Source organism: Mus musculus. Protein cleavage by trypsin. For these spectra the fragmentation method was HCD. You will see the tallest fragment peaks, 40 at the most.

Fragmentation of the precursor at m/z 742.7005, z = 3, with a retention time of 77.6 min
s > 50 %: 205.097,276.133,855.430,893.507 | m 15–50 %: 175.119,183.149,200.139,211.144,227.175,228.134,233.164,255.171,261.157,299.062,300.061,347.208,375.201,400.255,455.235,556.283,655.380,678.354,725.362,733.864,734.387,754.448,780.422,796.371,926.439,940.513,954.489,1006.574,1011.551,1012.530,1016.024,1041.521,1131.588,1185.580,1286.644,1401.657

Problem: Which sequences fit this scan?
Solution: FGAVFLW(kyn)DTGSSVGEITGHNK - 90%

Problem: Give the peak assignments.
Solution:
276.133,b3
205.097,b2
855.430,y8
261.157,y2
556.283,y5
1401.657,y14
347.208,a4
375.201,b4
1286.644,y13
796.371,y15^2
455.235,y4
228.134,int. GAV
926.439,y17^2
954.489,y9

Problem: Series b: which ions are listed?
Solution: b2, b3 and b4.

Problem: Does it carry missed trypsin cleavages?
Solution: It has none.

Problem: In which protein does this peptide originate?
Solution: WD repeat-containing protein 1 (Wdr1, O88342), residues 127 to 147.